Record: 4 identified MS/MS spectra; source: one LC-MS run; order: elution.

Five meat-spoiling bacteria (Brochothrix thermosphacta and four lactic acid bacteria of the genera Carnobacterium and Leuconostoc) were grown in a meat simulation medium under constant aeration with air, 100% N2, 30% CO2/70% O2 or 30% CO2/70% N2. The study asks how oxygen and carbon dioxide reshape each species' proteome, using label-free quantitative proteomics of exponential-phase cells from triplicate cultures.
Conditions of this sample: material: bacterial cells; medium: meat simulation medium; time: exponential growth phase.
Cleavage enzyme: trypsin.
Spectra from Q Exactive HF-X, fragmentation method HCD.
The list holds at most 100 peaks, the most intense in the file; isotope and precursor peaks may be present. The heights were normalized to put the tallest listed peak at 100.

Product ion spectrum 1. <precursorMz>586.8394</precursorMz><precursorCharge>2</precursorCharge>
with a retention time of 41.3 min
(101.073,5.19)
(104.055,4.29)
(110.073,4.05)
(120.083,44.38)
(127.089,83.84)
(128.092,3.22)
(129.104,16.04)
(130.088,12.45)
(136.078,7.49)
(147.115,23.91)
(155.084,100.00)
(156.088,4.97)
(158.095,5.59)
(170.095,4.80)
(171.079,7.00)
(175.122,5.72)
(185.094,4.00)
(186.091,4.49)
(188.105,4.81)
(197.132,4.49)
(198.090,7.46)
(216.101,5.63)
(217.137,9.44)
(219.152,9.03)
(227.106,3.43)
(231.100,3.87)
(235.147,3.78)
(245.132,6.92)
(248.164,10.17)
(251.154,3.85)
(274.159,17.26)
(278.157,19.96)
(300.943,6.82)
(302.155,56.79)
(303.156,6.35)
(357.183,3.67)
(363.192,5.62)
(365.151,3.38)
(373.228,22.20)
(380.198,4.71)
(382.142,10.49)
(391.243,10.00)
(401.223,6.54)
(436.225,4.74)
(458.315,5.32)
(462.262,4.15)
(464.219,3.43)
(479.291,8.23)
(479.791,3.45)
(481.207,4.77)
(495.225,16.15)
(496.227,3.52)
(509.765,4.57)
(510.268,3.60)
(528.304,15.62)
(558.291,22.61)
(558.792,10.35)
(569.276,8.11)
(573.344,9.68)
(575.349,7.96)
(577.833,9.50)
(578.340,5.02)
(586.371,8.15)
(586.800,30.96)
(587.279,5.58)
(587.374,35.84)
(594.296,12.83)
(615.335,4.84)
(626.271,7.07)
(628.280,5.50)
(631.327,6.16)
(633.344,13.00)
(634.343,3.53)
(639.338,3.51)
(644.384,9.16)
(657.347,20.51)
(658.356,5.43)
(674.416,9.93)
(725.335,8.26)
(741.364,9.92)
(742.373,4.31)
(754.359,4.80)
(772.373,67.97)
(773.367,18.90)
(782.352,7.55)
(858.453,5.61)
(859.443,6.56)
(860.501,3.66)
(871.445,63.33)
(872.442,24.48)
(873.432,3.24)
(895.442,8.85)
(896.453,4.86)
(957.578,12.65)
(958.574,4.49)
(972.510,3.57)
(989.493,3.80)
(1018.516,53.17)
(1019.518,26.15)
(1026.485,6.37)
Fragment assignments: 101.073 [a1], 129.104 [y1-H2O], 130.088 [y1-NH3], 147.115 [y1], 188.105 [a2], 198.090 [b2-H2O], 216.101 [b2], 248.164 [y2], 363.192 [y3], 462.262 [y4], 479.291 [y9++], 479.791 [y9++ isotope], 575.349 [y5], 577.833 [precursor-H2O++], 674.416 [y6], 957.578 [y9], 958.574 [y9 isotope]
Likeliest peptide: QSPSVVLVDTK
Estimated confidence: 90%
Modified residues: none; Protein: Glycerol dehydrogenase (RAK27_13715, A0AAW9K559); Order not fixed by the main ion series: Q1-S2, P3-V5
Likely co-fragmented peptide: GPFVDEHLMK, charge 2, m/z 586.80; its peaks: 155.084 [b2], 278.157 [y2], 302.155 [b3], 391.243 [y3], 401.223 [b4], 528.304 [y4], 657.347 [y5], 772.373 [y6], 782.352 [b7], 871.445 [y7], 895.442 [b8], 1018.516 [y8], 1026.485 [b9]

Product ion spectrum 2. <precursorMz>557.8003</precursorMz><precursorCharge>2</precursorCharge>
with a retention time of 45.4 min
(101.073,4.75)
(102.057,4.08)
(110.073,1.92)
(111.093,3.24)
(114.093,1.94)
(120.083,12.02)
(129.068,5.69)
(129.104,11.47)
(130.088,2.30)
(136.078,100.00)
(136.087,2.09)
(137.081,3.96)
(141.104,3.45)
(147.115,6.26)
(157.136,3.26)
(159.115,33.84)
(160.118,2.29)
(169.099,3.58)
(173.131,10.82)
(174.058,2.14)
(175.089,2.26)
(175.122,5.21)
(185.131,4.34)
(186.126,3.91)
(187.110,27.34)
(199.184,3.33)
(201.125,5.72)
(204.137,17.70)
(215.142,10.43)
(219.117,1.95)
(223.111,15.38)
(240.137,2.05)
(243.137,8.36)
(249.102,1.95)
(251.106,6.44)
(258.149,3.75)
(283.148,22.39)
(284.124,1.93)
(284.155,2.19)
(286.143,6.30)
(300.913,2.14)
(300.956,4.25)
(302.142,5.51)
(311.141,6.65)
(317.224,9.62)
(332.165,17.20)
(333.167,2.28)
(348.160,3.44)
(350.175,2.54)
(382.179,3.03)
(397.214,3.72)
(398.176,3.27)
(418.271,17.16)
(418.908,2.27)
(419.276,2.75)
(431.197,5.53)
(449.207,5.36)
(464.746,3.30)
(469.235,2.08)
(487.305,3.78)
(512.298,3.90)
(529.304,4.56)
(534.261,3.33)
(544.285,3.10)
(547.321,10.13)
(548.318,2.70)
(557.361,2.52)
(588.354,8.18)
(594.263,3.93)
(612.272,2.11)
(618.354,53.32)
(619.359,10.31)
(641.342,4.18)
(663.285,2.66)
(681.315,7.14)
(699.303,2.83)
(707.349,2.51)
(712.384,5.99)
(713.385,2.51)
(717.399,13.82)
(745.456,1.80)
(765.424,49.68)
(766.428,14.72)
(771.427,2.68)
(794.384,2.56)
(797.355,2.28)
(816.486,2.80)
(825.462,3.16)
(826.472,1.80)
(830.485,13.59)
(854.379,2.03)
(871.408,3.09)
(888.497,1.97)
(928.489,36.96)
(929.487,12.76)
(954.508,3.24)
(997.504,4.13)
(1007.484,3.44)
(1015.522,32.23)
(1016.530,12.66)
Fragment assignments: 102.057 [E immonium], 120.083 [F immonium], 129.104 [y1-H2O], 130.088 [y1-NH3], 136.078 [Y immonium], 137.081 [Y immonium isotope], 147.115 [y1], 159.115 [a2], 160.118 [a2 isotope], 169.099 [b2-H2O], 186.126 [y2-H2O], 187.110 [b2], 204.137 [y2], 215.142 [int. TI], 219.117 [int. FA], 223.111 [int. SY-CO], 251.106 [int. SY], 283.148 [int. YF-CO], 311.141 [int. YF], 317.224 [y3], 332.165 [b3-H2O], 333.167 [b3-H2O isotope], 348.160 [int. FAE], 350.175 [b3], 382.179 [int. YFA], 398.176 [int. SYF], 418.271 [y4], 419.276 [y4 isotope], 449.207 [int. FAET], 464.746 [y8++], 529.304 [y5-H2O], 547.321 [y5], 618.354 [y6], 619.359 [y6 isotope], 765.424 [y7], 766.428 [y7 isotope], 928.489 [y8], 929.487 [y8 isotope], 997.504 [y9-H2O], 1015.522 [y9], 1016.530 [y9 isotope]
Likeliest peptide: VSYFAETIGK
Estimated confidence: 99%
Modified residues: none; Protein: Glycine--tRNA ligase beta subunit (glyS, A0AAW9K0B3); Order not fixed by the main ion series: none

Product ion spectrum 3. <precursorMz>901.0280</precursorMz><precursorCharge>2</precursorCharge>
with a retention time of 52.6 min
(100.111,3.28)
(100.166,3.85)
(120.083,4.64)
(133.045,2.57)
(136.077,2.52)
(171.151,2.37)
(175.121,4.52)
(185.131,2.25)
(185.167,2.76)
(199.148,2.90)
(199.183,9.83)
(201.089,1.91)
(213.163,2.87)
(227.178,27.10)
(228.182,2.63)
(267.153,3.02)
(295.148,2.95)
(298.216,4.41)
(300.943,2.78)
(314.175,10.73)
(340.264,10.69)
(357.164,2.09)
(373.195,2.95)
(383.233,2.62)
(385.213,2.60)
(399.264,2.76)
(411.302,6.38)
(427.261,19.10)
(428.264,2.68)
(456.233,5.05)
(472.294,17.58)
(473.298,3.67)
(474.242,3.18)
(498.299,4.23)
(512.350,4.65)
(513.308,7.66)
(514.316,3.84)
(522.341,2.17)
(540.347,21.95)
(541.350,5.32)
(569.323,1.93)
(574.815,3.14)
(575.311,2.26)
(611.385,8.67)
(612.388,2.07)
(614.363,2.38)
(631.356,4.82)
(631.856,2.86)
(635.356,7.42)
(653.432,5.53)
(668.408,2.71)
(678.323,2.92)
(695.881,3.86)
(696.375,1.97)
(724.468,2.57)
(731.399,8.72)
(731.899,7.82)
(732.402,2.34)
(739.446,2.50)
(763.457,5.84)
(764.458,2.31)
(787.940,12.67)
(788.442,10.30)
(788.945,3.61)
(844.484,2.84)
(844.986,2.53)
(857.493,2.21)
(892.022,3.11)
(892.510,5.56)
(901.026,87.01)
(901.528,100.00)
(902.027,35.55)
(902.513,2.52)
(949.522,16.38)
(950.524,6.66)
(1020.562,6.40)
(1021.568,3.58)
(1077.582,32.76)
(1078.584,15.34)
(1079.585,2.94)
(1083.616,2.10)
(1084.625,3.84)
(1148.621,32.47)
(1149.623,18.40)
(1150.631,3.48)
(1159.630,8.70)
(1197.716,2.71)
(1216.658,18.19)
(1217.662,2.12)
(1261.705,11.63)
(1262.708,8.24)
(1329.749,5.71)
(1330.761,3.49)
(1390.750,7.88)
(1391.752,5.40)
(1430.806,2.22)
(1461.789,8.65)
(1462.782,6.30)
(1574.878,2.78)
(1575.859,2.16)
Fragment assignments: 136.077 [Y immonium], 175.121 [y1], 185.131 [int. IA], 199.183 [a2], 201.089 [int. AE], 227.178 [b2], 228.182 [b2 isotope], 298.216 [int. LIA], 314.175 [int. IAE], 340.264 [b3], 385.213 [int. AEIA], 411.302 [b4], 427.261 [int. LIAE], 428.264 [int. LIAE isotope], 472.294 [y4], 473.298 [y4 isotope], 512.350 [a5], 522.341 [b5-H2O], 540.347 [b5], 541.350 [b5 isotope], 574.815 [y11++], 631.356 [y12++], 631.856 [y12++ isotope], 635.356 [y5], 653.432 [b6], 695.881 [y13++], 724.468 [b7], 731.399 [y14++], 731.899 [y14++ isotope], 732.402 [y14++ 2nd isotope], 763.457 [y6], 764.458 [y6 isotope], 787.940 [y15++], 788.442 [y15++ isotope], 788.945 [y15++ 2nd isotope], 844.484 [y16++], 844.986 [y16++ isotope], 892.022 [precursor-H2O++], 892.510 [precursor-NH3++], 901.026 [precursor++], 901.528 [precursor++ isotope], 902.027 [precursor++ 2nd isotope], 949.522 [y8], 950.524 [y8 isotope], 1020.562 [y9], 1021.568 [y9 isotope], 1077.582 [y10], 1078.584 [y10 isotope], 1079.585 [y10 2nd isotope], 1148.621 [y11], 1149.623 [y11 isotope], 1150.631 [y11 2nd isotope], 1261.705 [y12], 1262.708 [y12 isotope], 1329.749 [b13], 1330.761 [b13 isotope], 1390.750 [y13], 1391.752 [y13 isotope], 1461.789 [y14], 1462.782 [y14 isotope], 1574.878 [y15]
Likeliest peptide: ILIAEIAGAGEKYPLSR
Estimated confidence: 99%
Modified residues: none; Protein: Aldehyde-alcohol dehydrogenase (adhE, A0AAW9JXB7); Order not fixed by the main ion series: G10-E11, P14-S16
Likely co-fragmented peptide: IVC[+57.0215]TIGPASESVETLVK, charge 2, m/z 901.99; its peaks: 213.163 [b2], 373.195 [b3], 474.242 [b4], 1159.630 [y11], 1216.658 [y12]

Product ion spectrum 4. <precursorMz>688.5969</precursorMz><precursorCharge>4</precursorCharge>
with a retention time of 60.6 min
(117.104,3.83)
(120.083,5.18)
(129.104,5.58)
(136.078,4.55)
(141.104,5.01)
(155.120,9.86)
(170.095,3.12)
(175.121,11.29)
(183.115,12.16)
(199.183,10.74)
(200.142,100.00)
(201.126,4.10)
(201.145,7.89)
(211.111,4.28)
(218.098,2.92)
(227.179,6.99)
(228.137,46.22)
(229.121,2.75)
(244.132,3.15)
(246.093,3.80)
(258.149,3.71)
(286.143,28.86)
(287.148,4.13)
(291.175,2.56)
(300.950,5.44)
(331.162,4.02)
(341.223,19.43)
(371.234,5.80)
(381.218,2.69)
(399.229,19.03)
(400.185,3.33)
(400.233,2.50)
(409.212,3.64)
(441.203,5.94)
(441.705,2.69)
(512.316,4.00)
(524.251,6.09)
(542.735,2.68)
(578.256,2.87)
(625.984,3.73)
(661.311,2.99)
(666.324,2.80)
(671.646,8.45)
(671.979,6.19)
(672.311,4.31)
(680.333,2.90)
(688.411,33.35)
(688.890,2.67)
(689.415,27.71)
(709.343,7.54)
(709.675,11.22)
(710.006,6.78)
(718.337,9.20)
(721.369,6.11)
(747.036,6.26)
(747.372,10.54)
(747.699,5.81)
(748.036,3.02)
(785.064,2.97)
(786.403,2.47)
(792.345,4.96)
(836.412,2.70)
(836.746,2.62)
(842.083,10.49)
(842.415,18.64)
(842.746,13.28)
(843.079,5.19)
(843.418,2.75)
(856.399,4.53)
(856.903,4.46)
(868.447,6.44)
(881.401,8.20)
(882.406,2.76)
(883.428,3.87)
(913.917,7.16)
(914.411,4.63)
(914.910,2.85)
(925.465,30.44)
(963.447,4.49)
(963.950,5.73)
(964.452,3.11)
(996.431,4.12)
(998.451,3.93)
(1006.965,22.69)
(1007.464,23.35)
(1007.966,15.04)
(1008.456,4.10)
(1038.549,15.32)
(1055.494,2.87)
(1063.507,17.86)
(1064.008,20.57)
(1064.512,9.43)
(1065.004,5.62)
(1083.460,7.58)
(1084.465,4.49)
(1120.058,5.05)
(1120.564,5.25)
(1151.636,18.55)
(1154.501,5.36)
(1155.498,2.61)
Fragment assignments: 120.083 [F immonium], 136.078 [Y immonium], 175.121 [y1], 183.115 [int. IS-H2O], 199.183 [int. II-CO], 200.142 [a2], 201.126 [int. IS], 201.145 [a2 isotope], 211.111 [b2-NH3], 227.179 [int. II], 228.137 [b2], 229.121 [int. DI], 244.132 [int. DK], 286.143 [int. IGD], 287.148 [int. IGD isotope], 331.162 [y5++], 399.229 [int. IGDI], 400.185 [b4], 400.233 [int. IGDI isotope], 441.203 [y7++], 441.705 [y7++ isotope], 524.251 [y4], 661.311 [y5], 671.646 [y18+++], 671.979 [y18+++ isotope], 672.311 [y18+++ 2nd isotope], 709.343 [y19+++], 709.675 [y19+++ isotope], 710.006 [y19+++ 2nd isotope], 718.337 [y6], 747.036 [y20+++], 747.372 [y20+++ isotope], 792.345 [y14++], 842.083 [y23+++], 842.415 [y23+++ isotope], 842.746 [y23+++ 2nd isotope], 843.079 [y23+++ 3rd isotope], 856.399 [y15++], 856.903 [y15++ isotope], 881.401 [y7], 882.406 [y7 isotope], 913.917 [y16++], 914.411 [y16++ isotope], 914.910 [y16++ 2nd isotope], 963.447 [y17++], 963.950 [y17++ isotope], 964.452 [y17++ 2nd isotope], 996.431 [y8], 998.451 [y18-NH3++], 1006.965 [y18++], 1007.464 [y18++ isotope], 1007.966 [y18++ 2nd isotope], 1063.507 [y19++], 1064.008 [y19++ isotope], 1064.512 [y19++ 2nd isotope], 1083.460 [y9], 1084.465 [y9 isotope], 1120.058 [y20++], 1120.564 [y20++ isotope], 1151.636 [b11-NH3], 1154.501 [y10], 1155.498 [y10 isotope]
Likeliest peptide: NIGDIIISVDKTAEQASDYGHSFDR
Estimated confidence: 99%
Modified residues: none; Protein: Endoribonuclease YbeY (ybeY, A0AAW9JR40); Order not fixed by the main ion series: N1-I2, G3-D4, T12-Q15, S22-D24